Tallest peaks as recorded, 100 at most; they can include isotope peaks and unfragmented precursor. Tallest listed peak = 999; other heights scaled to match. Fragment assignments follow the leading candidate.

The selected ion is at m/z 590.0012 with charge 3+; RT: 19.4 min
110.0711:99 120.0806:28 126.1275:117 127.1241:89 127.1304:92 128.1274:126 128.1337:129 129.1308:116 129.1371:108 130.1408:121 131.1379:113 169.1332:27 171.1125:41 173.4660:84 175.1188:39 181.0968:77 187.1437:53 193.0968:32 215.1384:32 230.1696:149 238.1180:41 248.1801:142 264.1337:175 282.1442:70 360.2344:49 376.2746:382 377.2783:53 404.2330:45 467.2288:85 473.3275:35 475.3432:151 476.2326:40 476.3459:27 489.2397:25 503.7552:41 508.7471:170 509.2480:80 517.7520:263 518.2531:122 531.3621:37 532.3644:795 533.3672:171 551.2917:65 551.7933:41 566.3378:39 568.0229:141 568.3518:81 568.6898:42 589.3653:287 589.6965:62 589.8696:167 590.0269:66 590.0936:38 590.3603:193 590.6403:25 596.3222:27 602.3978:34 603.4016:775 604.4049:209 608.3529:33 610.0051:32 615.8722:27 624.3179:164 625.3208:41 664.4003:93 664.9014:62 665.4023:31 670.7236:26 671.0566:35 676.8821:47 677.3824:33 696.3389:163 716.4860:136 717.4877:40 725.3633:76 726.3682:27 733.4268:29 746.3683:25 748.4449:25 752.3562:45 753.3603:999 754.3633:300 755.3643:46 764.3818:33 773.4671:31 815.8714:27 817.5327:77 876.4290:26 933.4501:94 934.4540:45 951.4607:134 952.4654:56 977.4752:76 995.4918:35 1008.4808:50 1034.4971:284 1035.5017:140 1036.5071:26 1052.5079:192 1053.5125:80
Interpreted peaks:
- reporter ion, 126.13
- reporter ion, 127.12
- reporter ion, 127.13
- reporter ion, 128.13
- reporter ion, 128.13
- reporter ion, 129.13
- reporter ion, 129.14
- reporter ion, 130.14
- reporter ion, 131.14
- internal-TI-28, 187.14
- internal-TI, 215.14
- whole tag, 230.17
- y1, 376.27
- y1 M+1, 377.28
- b2, 404.23
- y2, 475.34
- y2 M+1, 476.35
- y3, 532.36
- y3 M+1, 533.37
- y4, 603.40
- y4 M+1, 604.40
- y5, 716.49
- y5 M+1, 717.49
- a4, 725.36
- a4 M+1, 726.37
- b4, 753.36
- b4 M+1, 754.36
- b4 M+2, 755.36
- y6, 817.53
- b6-18, 933.45
- b6-18 M+1, 934.45
- b6, 951.46
- b6 M+1, 952.47
- b7-18, 1034.50
- b7-18 M+1, 1035.50
- b7-18 M+2, 1036.51
- b7, 1052.51
- b7 M+1, 1053.51
Leading candidate: (+229.16)-SSYE(+57.02)PTTIAGVK(+229.16) (confidence 35%)
Observed mass: 1766.982 Da

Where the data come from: The specimen is from Thermochaetoides thermophila. The sample: strain: CGMCC 3.17990; material: mycelium; medium: CCM medium; time: 3 days growth; temperature: 30, 50 and 55 °C mixed in one TMT set; fraction: 5. Digested with trypsin. How were the spectra acquired? On Q Exactive Plus, using HCD.